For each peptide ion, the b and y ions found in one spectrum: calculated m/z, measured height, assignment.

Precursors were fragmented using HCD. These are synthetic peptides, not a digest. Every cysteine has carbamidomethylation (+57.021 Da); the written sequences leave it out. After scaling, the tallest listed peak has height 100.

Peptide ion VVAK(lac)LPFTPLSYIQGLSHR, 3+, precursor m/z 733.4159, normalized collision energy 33
175.119	13	y1
199.144	34	b2
270.181	9	b3
312.178	3	y2
399.210	10	y3
405.733	2	y7++
470.297	19	b4
512.294	4	y4
530.780	4	y9++
569.315	26	y5
583.381	8	b5
587.322	1	y10++
635.849	30	y11++
686.373	21	y12++
697.374	30	y6
759.907	2	y13++
808.433	30	y14++
810.458	23	y7
864.975	12	y15++
928.550	3	b8
973.521	22	y8
1000.552	1	y17++
1060.553	35	y9
1173.637	10	y10
1270.690	100	y11
1371.738	15	y12
1518.806	5	y13
1615.859	14	y14

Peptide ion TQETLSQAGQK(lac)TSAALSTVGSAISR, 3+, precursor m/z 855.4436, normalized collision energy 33
175.119	16	y1
230.114	36	b2
262.151	12	y2
359.156	18	b3
375.235	8	y3
446.272	12	y4
460.204	14	b4
533.304	22	y5
573.288	17	b5
590.326	99	y6
622.810	15	b11++
660.320	7	b6
673.333	8	b12++
689.394	41	y7
752.368	4	b14++
787.886	2	b15++
788.378	11	b7
790.442	43	y8
859.416	14	b8
877.474	100	y9
916.437	4	b9
990.558	50	y10
1044.496	7	b10
1061.595	39	y11
1132.632	19	y12
1219.664	26	y13
1244.612	7	b11
1320.712	25	y14
1345.659	3	b12
1520.828	3	y15

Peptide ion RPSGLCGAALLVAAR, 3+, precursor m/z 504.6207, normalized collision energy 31
175.119	100	y1
246.156	14	y2
256.153	13	b5++
265.176	1	y5++
317.193	8	y3
364.679	9	b7++
400.198	17	b8++
416.262	55	y4
421.266	1	y9++
492.258	22	b10++
511.299	14	b5
529.346	32	y5
548.800	6	b11++
642.430	22	y6
671.329	1	b6
713.467	21	y7
728.351	11	b7
784.504	4	y8
799.388	6	b8
841.525	7	y9
870.425	15	b9
983.509	11	b10
1096.593	1	b11

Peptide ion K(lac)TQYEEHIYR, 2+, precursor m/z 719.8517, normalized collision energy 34
175.119	100	y1
302.171	27	b2
338.182	41	y2
430.230	20	b3
451.266	20	y3
588.325	39	y4
593.293	8	b4
717.368	34	y5
846.410	31	y6
1009.474	73	y7
1137.532	50	y8
1238.580	52	y9

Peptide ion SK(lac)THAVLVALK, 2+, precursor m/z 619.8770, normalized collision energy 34
147.113	100	y1
260.197	51	y2
288.155	41	b2
331.234	40	y3
348.687	10	b6++
357.250	3	y7++
389.203	29	b3
405.229	18	b7++
425.779	27	y8++
430.302	16	y4
454.764	7	b8++
476.303	22	y9++
490.282	2	b9++
526.262	17	b4
543.386	15	y5
576.361	8	y10++
597.299	51	b5
642.455	18	y6
696.367	73	b6
713.492	49	y7
809.452	93	b7
850.551	40	y8
908.520	64	b8
951.599	52	y9
979.557	88	b9
1092.641	17	b10

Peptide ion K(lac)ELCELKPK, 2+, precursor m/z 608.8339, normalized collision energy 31
147.113	35	y1
244.166	100	y2
330.166	69	b2
372.261	17	y3
443.250	26	b3
485.345	3	y4
508.776	9	y8++
614.387	11	y5
1070.555	1	b8

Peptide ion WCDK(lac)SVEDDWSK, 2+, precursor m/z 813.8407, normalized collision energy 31
147.113	28	y1
234.145	51	y2
347.117	2	b2
420.224	44	y3
462.144	1	b3
535.251	43	y4
583.272	6	y9++
640.786	1	y10++
650.278	33	y5
720.801	1	y11++
779.321	63	y6
878.389	39	y7
965.421	100	y8
977.403	1	b7
1165.537	31	y9
1280.564	51	y10
1440.595	1	y11
1480.568	3	b11

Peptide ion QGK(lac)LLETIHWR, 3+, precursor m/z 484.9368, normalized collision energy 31
175.119	57	y1
186.087	15	b2
249.632	45	y3++
306.174	39	y4++
356.698	29	y5++
361.198	65	y2
386.203	12	b3
421.219	26	y6++
477.761	46	y7++
498.257	100	y3
534.303	17	y8++
611.341	39	y4
662.872	2	y10++
712.389	61	y5
741.414	7	b6
841.432	48	y6
954.516	17	y7
1067.600	1	y8

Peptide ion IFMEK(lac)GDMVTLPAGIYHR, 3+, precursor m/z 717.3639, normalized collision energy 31
175.119	12	y1
261.160	19	b2
323.177	3	y5++
358.696	6	y6++
392.200	3	b3
407.222	31	y7++
447.207	3	b7++
463.764	6	y8++
475.241	11	y3
521.243	1	b4
588.325	6	y4
645.347	13	y5
715.366	2	y13++
716.384	10	y6
721.359	5	b5
813.437	100	y7
879.946	3	y15++
893.407	15	b7
926.521	5	y8
1024.448	5	b8
1027.568	16	y9
1123.516	2	b9
1126.637	7	y10
1224.564	3	b10
1257.677	2	y11
1429.726	3	y13

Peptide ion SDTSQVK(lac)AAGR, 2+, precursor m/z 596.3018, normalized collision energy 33
175.119	45	y1
203.066	23	b2
232.140	26	y2
303.178	24	y3
304.114	16	b3
337.203	2	y6++
374.215	53	y4
391.146	2	b4
401.233	2	y7++
444.749	4	y8++
519.205	6	b5
574.331	100	y5
618.273	5	b6
673.399	88	y6
801.458	47	y7
888.490	56	y8
989.537	15	y9

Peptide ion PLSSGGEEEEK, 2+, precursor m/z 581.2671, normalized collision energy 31
147.113	11	y1
211.144	45	b2
276.155	9	y2
298.176	14	b3
385.208	4	b4
405.198	6	y3
442.230	1	b5
476.199	1	y9++
499.251	1	b6
532.741	2	y10++
534.241	6	y4
628.294	1	b7
663.283	2	y5
720.305	5	y6
757.336	3	b8
777.326	17	y7
864.358	20	y8
886.379	3	b9
951.390	100	y9
1015.421	2	b10
1064.474	25	y10

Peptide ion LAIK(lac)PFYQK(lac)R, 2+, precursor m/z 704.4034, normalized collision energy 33
175.119	6	y1
185.128	10	b2
298.213	4	b3
375.235	2	y2
455.743	7	y6++
498.329	2	b4
503.294	2	y3
555.801	5	y7++
666.357	5	y4
813.425	5	y5
910.478	100	y6
1110.594	15	y7
1223.678	4	y8
1294.715	1	y9

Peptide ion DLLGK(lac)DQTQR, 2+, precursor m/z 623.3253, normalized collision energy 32
175.119	19	y1
229.118	77	b2
303.178	8	y2
342.202	8	b3
399.224	4	b4
404.225	9	y3
424.217	7	y6++
452.728	5	y7++
509.270	18	y8++
532.284	17	y4
536.269	1	b9++
565.812	2	y9++
599.340	2	b5
647.311	46	y5
714.367	1	b6
842.425	1	b7
847.427	18	y6
904.448	100	y7
943.473	1	b8
1017.532	30	y8

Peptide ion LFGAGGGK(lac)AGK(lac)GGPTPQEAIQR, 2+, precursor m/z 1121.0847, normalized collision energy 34
175.119	19	y1
261.160	4	b2
303.178	23	y2
318.181	11	b3
416.262	12	y3
487.299	24	y4
503.261	3	b6
577.302	4	y11++
616.341	16	y5
744.400	5	y6
760.399	6	b8
813.418	5	b17++
831.436	4	b9
841.447	72	y15++
841.453	72	y7
888.457	4	b10
942.500	4	y8
1039.553	34	y9
1096.575	38	y10
1145.595	3	b12
1153.596	100	y11
1353.712	15	y12
1410.734	76	y13
1481.771	54	y14
1681.887	5	y15
1738.908	5	y16
1795.930	6	y17
1852.951	11	y18
1981.010	6	y20